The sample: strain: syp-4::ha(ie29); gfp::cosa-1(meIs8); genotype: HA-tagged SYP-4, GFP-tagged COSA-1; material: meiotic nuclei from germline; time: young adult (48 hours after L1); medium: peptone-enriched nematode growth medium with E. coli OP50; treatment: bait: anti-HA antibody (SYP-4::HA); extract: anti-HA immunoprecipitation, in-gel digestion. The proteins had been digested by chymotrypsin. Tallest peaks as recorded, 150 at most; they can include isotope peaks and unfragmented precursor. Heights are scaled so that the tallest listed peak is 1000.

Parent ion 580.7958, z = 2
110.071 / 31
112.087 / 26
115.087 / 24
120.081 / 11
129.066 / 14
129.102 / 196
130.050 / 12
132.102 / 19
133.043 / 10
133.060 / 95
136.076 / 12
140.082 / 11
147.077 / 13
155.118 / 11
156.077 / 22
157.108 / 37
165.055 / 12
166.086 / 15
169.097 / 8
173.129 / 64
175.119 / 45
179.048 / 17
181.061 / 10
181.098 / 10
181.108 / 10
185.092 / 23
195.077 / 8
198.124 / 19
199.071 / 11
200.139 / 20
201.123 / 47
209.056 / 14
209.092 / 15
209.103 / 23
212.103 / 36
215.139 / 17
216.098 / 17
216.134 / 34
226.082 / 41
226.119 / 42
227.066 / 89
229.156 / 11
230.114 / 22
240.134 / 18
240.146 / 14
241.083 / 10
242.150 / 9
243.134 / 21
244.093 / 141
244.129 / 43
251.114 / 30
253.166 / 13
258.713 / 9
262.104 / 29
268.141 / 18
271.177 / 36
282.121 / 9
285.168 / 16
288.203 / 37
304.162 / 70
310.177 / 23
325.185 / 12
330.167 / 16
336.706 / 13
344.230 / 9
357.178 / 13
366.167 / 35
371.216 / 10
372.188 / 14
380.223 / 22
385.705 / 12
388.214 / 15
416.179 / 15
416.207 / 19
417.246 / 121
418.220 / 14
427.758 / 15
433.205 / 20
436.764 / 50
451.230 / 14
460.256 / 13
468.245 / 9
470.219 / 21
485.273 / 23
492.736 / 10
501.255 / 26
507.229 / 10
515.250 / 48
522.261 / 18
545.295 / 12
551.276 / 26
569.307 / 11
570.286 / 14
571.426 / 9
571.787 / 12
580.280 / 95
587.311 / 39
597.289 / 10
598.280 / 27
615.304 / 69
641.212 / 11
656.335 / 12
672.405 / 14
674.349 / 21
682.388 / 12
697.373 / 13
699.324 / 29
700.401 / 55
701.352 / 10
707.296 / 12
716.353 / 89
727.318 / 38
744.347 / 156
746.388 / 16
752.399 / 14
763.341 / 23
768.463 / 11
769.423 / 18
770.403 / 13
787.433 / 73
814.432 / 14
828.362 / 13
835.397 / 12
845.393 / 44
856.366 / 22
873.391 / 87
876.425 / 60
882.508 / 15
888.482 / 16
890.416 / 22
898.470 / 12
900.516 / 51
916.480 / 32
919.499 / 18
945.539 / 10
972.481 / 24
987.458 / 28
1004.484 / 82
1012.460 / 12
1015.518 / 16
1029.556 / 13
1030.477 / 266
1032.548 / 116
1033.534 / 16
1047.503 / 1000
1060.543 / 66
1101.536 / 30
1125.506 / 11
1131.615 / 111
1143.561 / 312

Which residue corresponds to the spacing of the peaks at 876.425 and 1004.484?
With a residue mass of 128.059, glutamine (Q) matches the gap of 128.059.

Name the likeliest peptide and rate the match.
RQMAQEERL - confident

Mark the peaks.
112.087 imm R-NH3 | 132.102 y1 | 244.129 b4²⁺ | 268.141 b2-NH3 | 271.177 y2-NH3 | 285.168 b2 | 288.203 y2 | 388.214 a3 | 416.207 b3 | 417.246 y3 | 470.219 b4-NH3 | 515.250 b8²⁺ | 571.787 parent-H2O²⁺ | 587.311 a5 | 597.289 b5-H2O | 598.280 b5-NH3 | 615.304 b5 | 656.335 y5-H2O | 674.349 y5 | 716.353 a6 | 727.318 b6-NH3 | 744.347 b6 | 845.393 a7 | 856.366 b7-NH3 | 873.391 b7 | 876.425 y7 | 987.458 y8-NH3 | 1004.484 y8 | 1012.460 b8-NH3